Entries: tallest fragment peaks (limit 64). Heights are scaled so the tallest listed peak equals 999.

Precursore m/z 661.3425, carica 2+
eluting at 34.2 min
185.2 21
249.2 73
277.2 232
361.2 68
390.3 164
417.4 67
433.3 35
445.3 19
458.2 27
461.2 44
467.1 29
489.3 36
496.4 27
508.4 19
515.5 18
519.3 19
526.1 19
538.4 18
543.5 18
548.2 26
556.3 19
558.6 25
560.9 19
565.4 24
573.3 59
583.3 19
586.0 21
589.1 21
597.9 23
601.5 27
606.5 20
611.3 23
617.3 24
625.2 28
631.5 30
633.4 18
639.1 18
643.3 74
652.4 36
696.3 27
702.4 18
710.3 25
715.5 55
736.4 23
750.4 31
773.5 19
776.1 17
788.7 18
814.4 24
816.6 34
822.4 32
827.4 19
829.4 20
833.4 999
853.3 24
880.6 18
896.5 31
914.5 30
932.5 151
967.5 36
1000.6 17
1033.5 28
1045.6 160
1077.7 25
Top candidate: YLLVPYPDGER, probability 0.99
Molecular formula: C62H92N14O18
Precursor mass error: -0.7 ppm
Explained intensity: 62%
Backbone bonds with an ion: 6 of 10
Precursor neutral mass: 1320.670 Da
Order not shown by the fragments: Y1-L2, P7-D8, G9-R11
Annotation: {"a2+": 249.2, "b2+": 277.2, "y3+": 361.2, "b3+": 390.3, "y7++": 417.4, "b4+": 489.3, "y5+": 573.3, "p-H2O++": 652.4, "y6+": 736.4, "y7+": 833.4, "y8-H2O+": 914.5, "y8+": 932.5, "y9+": 1045.6}

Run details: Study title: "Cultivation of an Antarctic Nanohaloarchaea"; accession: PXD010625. Sample details: run type: fraction series; organism: Candidatus Nanohaloarchaeum antarcticus with Halorubrum lacusprofundi (enrichment co-culture); material: cells (whole cell protein extract); extract: SDS-PAGE gel slice, in-gel trypsin digest; fraction: gel slice 95-175 kDa. Protease: trypsin. The experiment used Orbitrap Fusion Lumos as its mass spectrometer. Fragments were measured at unit resolution, so match them within 0.5 m/z.